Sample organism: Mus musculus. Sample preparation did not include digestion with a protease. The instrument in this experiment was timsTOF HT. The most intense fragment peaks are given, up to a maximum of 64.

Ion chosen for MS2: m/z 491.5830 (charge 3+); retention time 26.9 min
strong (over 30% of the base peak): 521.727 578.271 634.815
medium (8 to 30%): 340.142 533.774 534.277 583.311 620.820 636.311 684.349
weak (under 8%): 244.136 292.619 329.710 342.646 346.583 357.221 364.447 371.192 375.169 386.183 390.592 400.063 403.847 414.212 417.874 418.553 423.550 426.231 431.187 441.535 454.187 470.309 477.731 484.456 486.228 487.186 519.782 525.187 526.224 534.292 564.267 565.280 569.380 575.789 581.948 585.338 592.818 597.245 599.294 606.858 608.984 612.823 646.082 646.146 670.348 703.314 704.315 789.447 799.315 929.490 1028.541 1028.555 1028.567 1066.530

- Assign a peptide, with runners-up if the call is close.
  {"AMHWGTDSRLLVS": 0.99}

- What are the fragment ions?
  340.142 is b3; 342.646 is b6 2+; 470.309 is int. SRLL; 521.727 is b9 2+; 526.224 is b4; 569.380 is y5-H2O; 578.271 is b10 2+; 634.815 is b11 2+; 684.349 is b12 2+; 789.447 is y7; 799.315 is b7; 929.490 is y9-H2O

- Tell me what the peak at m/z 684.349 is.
  For m/z 684.349, the assignment is b12 2+: the first 12 residues (AMHWGTDSRLLV), charge 2+.

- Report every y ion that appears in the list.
  y7.

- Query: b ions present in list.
  b3, b4, b6, b7, b9, b10, b11 and b12.

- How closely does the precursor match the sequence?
  The deviation from the calculated m/z of 491.5820 is +2.0 ppm.